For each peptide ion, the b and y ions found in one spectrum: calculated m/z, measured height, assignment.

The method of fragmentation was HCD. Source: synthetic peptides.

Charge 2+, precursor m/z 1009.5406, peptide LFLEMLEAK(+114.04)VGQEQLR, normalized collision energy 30
175.119 (rel. 16) y1
261.160 (rel. 50) b2
288.203 (rel. 8) y2
374.244 (rel. 20) b3
416.262 (rel. 11) y3
503.286 (rel. 27) b4
545.304 (rel. 15) y4
634.327 (rel. 26) b5
673.363 (rel. 11) y5
692.881 (rel. 4) y11^2
730.384 (rel. 100) y6
747.411 (rel. 13) b6
758.401 (rel. 10) y12^2
822.922 (rel. 6) y13^2
829.453 (rel. 77) y7
876.454 (rel. 9) b7
879.464 (rel. 8) y14^2
947.491 (rel. 10) b8
952.999 (rel. 22) y15^2
1071.591 (rel. 56) y8
1142.628 (rel. 81) y9
1189.629 (rel. 8) b9
1271.670 (rel. 70) y10
1288.697 (rel. 5) b10
1384.754 (rel. 36) y11
1515.795 (rel. 17) y12
1644.837 (rel. 9) y13

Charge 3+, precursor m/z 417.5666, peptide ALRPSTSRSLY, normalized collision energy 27
171.118 (rel. 7) b3^2
182.081 (rel. 100) y1
185.128 (rel. 11) b2
263.161 (rel. 5) b5^2
295.165 (rel. 2) y2
313.685 (rel. 3) b6^2
341.230 (rel. 18) b3
363.693 (rel. 2) y6^2
435.251 (rel. 20) b8^2
438.282 (rel. 1) b4
455.735 (rel. 4) y8^2
478.767 (rel. 59) b9^2
525.314 (rel. 10) b5
533.786 (rel. 92) y9^2
535.309 (rel. 99) b10^2
538.298 (rel. 6) y4
590.328 (rel. 70) y10^2
625.330 (rel. 25) y5
726.378 (rel. 6) y6
813.410 (rel. 2) y7
910.463 (rel. 3) y8

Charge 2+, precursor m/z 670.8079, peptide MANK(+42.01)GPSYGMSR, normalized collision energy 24
175.119 (rel. 4) y1
203.085 (rel. 5) b2
262.151 (rel. 4) y2
317.128 (rel. 9) b3
450.213 (rel. 16) y4
487.233 (rel. 33) b4
512.748 (rel. 3) y9^2
544.255 (rel. 11) b5
569.769 (rel. 33) y10^2
605.288 (rel. 16) y11^2
613.276 (rel. 5) y5
797.361 (rel. 60) y7
854.383 (rel. 100) y8
1024.488 (rel. 15) y9
1138.531 (rel. 6) y10

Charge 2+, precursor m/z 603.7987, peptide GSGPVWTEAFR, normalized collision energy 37
145.061 (rel. 2) b2
175.119 (rel. 14) y1
299.135 (rel. 4) b4
322.187 (rel. 5) y2
393.224 (rel. 17) y3
398.203 (rel. 3) b5
503.261 (rel. 2) y8^2
522.267 (rel. 16) y4
584.283 (rel. 1) b6
623.315 (rel. 59) y5
809.394 (rel. 100) y6
908.462 (rel. 22) y7
1005.515 (rel. 7) y8
1062.537 (rel. 4) y9

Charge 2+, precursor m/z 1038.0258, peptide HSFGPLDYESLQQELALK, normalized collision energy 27
147.113 (rel. 19) y1
225.098 (rel. 100) b2
260.197 (rel. 28) y2
331.234 (rel. 28) y3
372.167 (rel. 30) b3
429.188 (rel. 24) b4
444.318 (rel. 21) y4
567.249 (rel. 1) b10^2
573.361 (rel. 12) y5
639.325 (rel. 16) b6
687.820 (rel. 6) b12^2
701.419 (rel. 13) y6
751.849 (rel. 10) b13^2
754.352 (rel. 41) b7
816.370 (rel. 36) b14^2
823.935 (rel. 8) y14^2
829.478 (rel. 13) y7
852.446 (rel. 9) y15^2
872.912 (rel. 9) b15^2
908.431 (rel. 14) b16^2
925.980 (rel. 12) y16^2
942.562 (rel. 5) y8
964.973 (rel. 3) b17^2
969.496 (rel. 15) y17^2
1046.458 (rel. 20) b9
1133.490 (rel. 7) b10
1158.636 (rel. 13) y10
1246.574 (rel. 13) b11
1321.700 (rel. 31) y11
1374.632 (rel. 14) b12
1436.727 (rel. 13) y12
1502.691 (rel. 4) b13
1631.734 (rel. 7) b14
1646.864 (rel. 14) y14
1703.885 (rel. 22) y15
1744.818 (rel. 7) b15
1815.855 (rel. 8) b16
1850.953 (rel. 27) y16
1928.939 (rel. 4) b17
1937.985 (rel. 6) y17

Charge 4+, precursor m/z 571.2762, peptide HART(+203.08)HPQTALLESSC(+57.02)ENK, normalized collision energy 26
147.113 (rel. 2) y1
261.156 (rel. 4) y2
319.134 (rel. 3) y5^2
362.650 (rel. 7) y6^2
390.198 (rel. 2) y3
401.867 (rel. 8) b9^3
427.171 (rel. 2) y7^2
439.562 (rel. 7) b10^3
516.255 (rel. 4) b7^2
550.229 (rel. 15) y4
566.778 (rel. 17) b8^2
602.297 (rel. 36) b9^2
637.261 (rel. 18) y5
658.839 (rel. 100) b10^2
715.381 (rel. 57) b11^2
724.293 (rel. 51) y6
779.902 (rel. 25) b12^2
853.336 (rel. 25) y7
966.420 (rel. 6) y8

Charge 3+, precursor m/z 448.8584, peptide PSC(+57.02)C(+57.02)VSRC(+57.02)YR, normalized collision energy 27
175.119 (rel. 2) y1
185.092 (rel. 3) b2
500.726 (rel. 5) y7^2
580.742 (rel. 27) y8^2
624.258 (rel. 100) y9^2

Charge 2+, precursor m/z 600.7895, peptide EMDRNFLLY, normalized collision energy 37
182.081 (rel. 75) y1
295.165 (rel. 28) y2
397.169 (rel. 3) b6^2
532.218 (rel. 14) b4
646.261 (rel. 39) b5
793.330 (rel. 100) b6
825.462 (rel. 2) y6
906.414 (rel. 94) b7
940.489 (rel. 7) y7
1019.498 (rel. 18) b8

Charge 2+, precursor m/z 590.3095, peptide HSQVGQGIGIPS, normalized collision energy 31
203.103 (rel. 100) y2
225.098 (rel. 3) b2
347.667 (rel. 6) b7^2
353.157 (rel. 2) b3
404.209 (rel. 2) b8^2
432.720 (rel. 2) b9^2
452.225 (rel. 6) b4
509.247 (rel. 3) b5
537.788 (rel. 2) b11^2
637.305 (rel. 6) b6
694.327 (rel. 13) b7
807.411 (rel. 8) b8
864.432 (rel. 41) b9
977.516 (rel. 38) b10

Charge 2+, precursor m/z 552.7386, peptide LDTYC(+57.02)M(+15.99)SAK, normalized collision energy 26
147.113 (rel. 7) y1
218.150 (rel. 3) y2
229.118 (rel. 62) b2
305.182 (rel. 6) y3
330.166 (rel. 18) b3
388.159 (rel. 8) y6^2
438.683 (rel. 34) y7^2
452.217 (rel. 11) y4
496.197 (rel. 3) y8^2
612.248 (rel. 65) y5
775.311 (rel. 48) y6
876.359 (rel. 100) y7
991.386 (rel. 56) y8

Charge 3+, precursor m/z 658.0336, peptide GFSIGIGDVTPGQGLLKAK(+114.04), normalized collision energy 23
205.097 (rel. 14) b2
261.156 (rel. 5) y1
292.129 (rel. 21) b3
332.193 (rel. 6) y2
343.732 (rel. 2) y5^2
372.242 (rel. 3) y6^2
405.213 (rel. 7) b4
436.272 (rel. 3) y7^2
460.288 (rel. 9) y3
462.235 (rel. 6) b5
513.309 (rel. 74) y9^2
563.833 (rel. 19) y10^2
573.372 (rel. 19) y4
575.319 (rel. 12) b6
613.367 (rel. 4) y11^2
632.340 (rel. 2) b7
670.880 (rel. 9) y12^2
686.456 (rel. 4) y5
699.391 (rel. 63) y13^2
743.477 (rel. 19) y6
747.367 (rel. 2) b8
755.933 (rel. 24) y14^2
784.444 (rel. 100) y15^2
840.986 (rel. 20) y16^2
846.436 (rel. 4) b9
856.473 (rel. 1) b18^2
871.536 (rel. 1) y7
884.502 (rel. 38) y17^2
928.557 (rel. 3) y8
947.483 (rel. 7) b10
1025.610 (rel. 23) y9
1101.557 (rel. 1) b12
1126.658 (rel. 5) y10
1286.638 (rel. 2) b14

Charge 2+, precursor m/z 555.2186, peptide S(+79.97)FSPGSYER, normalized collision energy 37
175.119 (rel. 24) y1
304.162 (rel. 3) y2
315.074 (rel. 19) b2
354.669 (rel. 24) y6^2
398.185 (rel. 2) y7^2
402.106 (rel. 5) b3
467.225 (rel. 8) y3
554.257 (rel. 17) y4
611.278 (rel. 65) y5
708.331 (rel. 100) y6
795.363 (rel. 18) y7

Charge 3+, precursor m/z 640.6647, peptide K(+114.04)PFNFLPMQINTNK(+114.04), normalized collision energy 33
261.156 (rel. 27) y1
301.158 (rel. 1) b4^2
340.198 (rel. 6) b2
374.692 (rel. 4) b5^2
375.199 (rel. 17) y2
431.235 (rel. 2) b6^2
476.246 (rel. 13) y3
479.761 (rel. 3) b7^2
487.266 (rel. 7) b3
530.266 (rel. 8) y8^2
590.289 (rel. 19) y4
601.309 (rel. 31) b4
703.373 (rel. 14) y5
748.378 (rel. 100) b5
831.432 (rel. 6) y6
861.462 (rel. 46) b6
962.472 (rel. 6) y7
1059.525 (rel. 40) y8
1089.555 (rel. 4) b8
1217.614 (rel. 5) b9

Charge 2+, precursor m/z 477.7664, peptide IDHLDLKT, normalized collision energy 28
120.066 (rel. 18) y1
229.118 (rel. 7) b2
240.134 (rel. 1) b4^2
248.160 (rel. 11) y2
361.245 (rel. 20) y3
363.711 (rel. 44) y6^2
366.177 (rel. 44) b3
418.237 (rel. 15) b7^2
421.224 (rel. 26) y7^2
476.271 (rel. 8) y4
479.261 (rel. 21) b4
589.356 (rel. 9) y5
594.288 (rel. 100) b5
707.372 (rel. 65) b6
726.414 (rel. 14) y6
835.467 (rel. 7) b7
841.441 (rel. 16) y7